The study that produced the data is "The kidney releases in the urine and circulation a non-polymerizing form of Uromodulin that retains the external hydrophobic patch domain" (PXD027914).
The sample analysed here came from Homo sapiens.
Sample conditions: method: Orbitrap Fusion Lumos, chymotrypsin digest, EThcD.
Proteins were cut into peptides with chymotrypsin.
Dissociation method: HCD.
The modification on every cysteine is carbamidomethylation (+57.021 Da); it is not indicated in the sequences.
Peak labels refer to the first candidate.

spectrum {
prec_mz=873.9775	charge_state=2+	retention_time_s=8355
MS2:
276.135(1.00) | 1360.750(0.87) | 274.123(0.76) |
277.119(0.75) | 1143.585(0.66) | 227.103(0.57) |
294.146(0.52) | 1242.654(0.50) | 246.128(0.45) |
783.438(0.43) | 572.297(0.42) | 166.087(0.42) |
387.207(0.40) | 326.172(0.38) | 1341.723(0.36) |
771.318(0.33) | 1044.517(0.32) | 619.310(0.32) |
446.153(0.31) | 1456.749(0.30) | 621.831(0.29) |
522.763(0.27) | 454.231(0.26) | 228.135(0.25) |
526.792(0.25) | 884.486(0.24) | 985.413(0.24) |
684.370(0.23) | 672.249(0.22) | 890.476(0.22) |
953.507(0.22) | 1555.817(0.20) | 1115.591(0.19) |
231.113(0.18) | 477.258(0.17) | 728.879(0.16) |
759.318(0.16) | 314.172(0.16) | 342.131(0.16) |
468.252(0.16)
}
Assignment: no reliable match
Observed mass: 1745.940 Da